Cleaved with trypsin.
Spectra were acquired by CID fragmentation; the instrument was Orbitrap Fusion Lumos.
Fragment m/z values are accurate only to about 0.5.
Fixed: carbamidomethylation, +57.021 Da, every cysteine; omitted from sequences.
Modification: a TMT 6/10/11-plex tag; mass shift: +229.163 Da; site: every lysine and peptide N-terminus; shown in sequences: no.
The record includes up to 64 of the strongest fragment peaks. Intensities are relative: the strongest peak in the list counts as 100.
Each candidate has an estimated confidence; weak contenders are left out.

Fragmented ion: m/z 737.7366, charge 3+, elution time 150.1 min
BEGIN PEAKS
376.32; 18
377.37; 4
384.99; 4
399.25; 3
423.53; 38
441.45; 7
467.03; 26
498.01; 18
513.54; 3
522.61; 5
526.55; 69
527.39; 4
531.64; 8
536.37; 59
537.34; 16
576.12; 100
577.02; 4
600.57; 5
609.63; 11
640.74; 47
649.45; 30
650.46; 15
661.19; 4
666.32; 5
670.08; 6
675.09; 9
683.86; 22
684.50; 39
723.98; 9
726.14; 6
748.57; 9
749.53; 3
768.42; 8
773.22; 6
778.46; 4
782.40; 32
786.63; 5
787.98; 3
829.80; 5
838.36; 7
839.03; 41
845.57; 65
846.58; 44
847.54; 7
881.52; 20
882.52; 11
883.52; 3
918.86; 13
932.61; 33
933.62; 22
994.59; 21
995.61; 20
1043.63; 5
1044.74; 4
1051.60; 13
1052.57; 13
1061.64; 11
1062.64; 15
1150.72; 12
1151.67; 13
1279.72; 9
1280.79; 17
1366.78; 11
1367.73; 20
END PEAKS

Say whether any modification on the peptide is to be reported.
The answer is no.

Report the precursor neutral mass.
The value is 2210.188 Da, the product of (m/z − 1.00728) and 3.

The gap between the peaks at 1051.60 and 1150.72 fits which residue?
The gap comes to 99.12. The residue that fits is valine (V), residue mass 99.07.

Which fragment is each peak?
376.32 is y1; 536.37 is y2; 649.45 is y3; 748.57 is y4; 845.57 is y5; 423.53 is y5(2+); 932.61 is y6; 467.03 is y6(2+); 1061.64 is y7; 531.64 is y7(2+); 609.63 is y9(2+); 768.42 is b4; 881.52 is b5; 994.59 is b6; 498.01 is b6(2+); 1051.60 is b7; 526.55 is b7(2+); 1150.72 is b8; 576.12 is b8(2+); 1279.72 is b9; 640.74 is b9(2+); 1366.78 is b10; 683.86 is b10(2+); 782.40 is b12(2+); 918.86 is b14(2+); 1043.63 is y7-H2O; 600.57 is y9-H2O(2+); 675.09 is b10-H2O(2+); 377.37 is y1 M+1; 537.34 is y2 M+1; 650.46 is y3 M+1; 749.53 is y4 M+1; 846.58 is y5 M+1; 882.52 is b5 M+1; 933.62 is y6 M+1

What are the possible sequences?
SCQYILGVESPVICK (prob. 0.99)

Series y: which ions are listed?
y1, y2, y3, y4, y5, y6, y7 and y9.